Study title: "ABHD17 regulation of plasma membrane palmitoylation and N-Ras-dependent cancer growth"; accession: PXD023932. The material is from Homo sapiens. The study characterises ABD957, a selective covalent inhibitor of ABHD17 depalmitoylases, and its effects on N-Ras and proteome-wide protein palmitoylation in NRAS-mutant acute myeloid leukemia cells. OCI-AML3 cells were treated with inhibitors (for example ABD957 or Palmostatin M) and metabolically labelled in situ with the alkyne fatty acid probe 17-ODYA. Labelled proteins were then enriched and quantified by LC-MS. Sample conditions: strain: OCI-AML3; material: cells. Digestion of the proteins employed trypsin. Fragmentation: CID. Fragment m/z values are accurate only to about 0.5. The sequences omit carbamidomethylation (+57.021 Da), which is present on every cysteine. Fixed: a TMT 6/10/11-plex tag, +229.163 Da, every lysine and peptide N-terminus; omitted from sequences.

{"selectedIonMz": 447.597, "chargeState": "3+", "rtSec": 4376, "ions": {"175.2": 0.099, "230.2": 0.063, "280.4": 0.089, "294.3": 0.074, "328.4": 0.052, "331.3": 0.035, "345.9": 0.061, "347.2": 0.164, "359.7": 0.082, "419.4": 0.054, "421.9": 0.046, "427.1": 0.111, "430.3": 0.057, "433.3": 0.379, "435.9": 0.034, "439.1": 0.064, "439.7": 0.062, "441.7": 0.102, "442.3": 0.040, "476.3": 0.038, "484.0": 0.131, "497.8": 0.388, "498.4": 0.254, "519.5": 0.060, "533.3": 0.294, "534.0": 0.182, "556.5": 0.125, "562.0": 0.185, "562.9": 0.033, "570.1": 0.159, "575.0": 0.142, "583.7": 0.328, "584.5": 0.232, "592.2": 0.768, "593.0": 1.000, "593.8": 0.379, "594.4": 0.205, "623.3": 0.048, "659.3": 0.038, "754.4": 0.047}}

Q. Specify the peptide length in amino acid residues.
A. Its length is 7 residues.

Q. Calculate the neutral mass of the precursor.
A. That works out to 1339.769 Da: (m/z − 1.00728) × 3.

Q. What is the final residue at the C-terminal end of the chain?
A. That is arginine (R).

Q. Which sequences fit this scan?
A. KMFEATR
Probability correct: 0.99

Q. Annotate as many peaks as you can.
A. 175.2 -> y_1 | 294.3 -> b_1++ | 347.2 -> y_3 | 359.7 -> b_2++ | 433.3 -> b_3++ | 441.7 -> precursor-H2O+++ | 476.3 -> y_4 | 497.8 -> b_4++ | 533.3 -> b_5++ | 575.0 -> b_6-H2O++ | 583.7 -> b_6++ | 623.3 -> y_5 | 754.4 -> y_6

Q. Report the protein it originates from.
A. Vesicle transport protein SFT2A (SFT2D1, Q8WV19), residues 91 to 97.

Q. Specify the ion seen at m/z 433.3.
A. mz=433.3; ion=b_3++; description=the first 3 residues (KMF), charge 2+

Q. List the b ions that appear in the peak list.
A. b1, b2, b3, b4, b5 and b6.

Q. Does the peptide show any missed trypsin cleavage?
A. Cleavage did not occur after K1; the total is 1.